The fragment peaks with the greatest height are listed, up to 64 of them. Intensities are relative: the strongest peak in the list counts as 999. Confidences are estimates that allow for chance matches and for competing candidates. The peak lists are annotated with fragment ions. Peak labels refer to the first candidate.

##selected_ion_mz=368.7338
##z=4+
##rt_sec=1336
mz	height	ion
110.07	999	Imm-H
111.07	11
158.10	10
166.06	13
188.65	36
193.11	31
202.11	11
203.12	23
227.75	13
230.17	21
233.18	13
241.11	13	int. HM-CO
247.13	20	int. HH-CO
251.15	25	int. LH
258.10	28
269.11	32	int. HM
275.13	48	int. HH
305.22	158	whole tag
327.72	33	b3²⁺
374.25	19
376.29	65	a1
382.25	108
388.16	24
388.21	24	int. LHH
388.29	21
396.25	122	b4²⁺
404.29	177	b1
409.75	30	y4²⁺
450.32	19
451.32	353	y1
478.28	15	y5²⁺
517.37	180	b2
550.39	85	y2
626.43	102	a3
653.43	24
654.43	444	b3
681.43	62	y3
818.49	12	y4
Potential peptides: {"[TMTpro]-VLHHMVK[TMTpro]": "high, 99%"}
Modified residues: a TMTpro tag on the N-terminus and a TMTpro tag on K7
Monoisotopic mass: 1470.8990 Da
Bonds covered: 6 of 6
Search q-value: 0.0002
Observed mass: 1470.906 Da

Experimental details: The sample derives from Homo sapiens. Sample details: material: cells. The sample was digested using trypsin. Spectra were acquired by HCD fragmentation.